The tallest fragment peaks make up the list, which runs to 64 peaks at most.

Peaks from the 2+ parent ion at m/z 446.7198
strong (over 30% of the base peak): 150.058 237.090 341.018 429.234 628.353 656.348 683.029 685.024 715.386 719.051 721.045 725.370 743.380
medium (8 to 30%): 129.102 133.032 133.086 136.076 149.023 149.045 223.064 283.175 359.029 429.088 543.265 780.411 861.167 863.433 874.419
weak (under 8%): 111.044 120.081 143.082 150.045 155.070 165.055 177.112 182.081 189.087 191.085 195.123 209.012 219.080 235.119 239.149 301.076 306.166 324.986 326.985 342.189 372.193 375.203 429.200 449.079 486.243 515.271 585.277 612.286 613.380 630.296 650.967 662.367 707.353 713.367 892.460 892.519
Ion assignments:
- 150.058: y1
- 237.090: y2
- 707.353: y7
- 342.189: b3
- 486.243: b5
- 543.265: b6
- 656.348: b7
- 743.380: b8
- 372.193: b8 2+
- 219.080: y2-H2O
- 725.370: b8-H2O
- 515.271: a6
- 628.353: a7
- 715.386: a8
Peptide candidates: {"GQRGSGLSM": "99%"}
Monoisotopic mass: 891.4233 Da | Precursor mass error: +2.0 ppm | Matched intensity: 39% | Backbone bonds with an ion: 6 of 8 | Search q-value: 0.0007 | Observed mass: 891.425 Da | Order not fixed by the main ion series: G1-Q2, G4-S5

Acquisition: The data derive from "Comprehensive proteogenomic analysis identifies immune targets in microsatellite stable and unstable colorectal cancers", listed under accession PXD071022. The sample was prepared from Homo sapiens. Experimental condition: material: primary tumor tissue (colon); clinical group: colorectal adenocarcinoma; extract: HLA class I peptides (W6/32 immunoprecipitation). The peptides under study were measured in the absence of a protease digestion step. Measured on Orbitrap Ascend.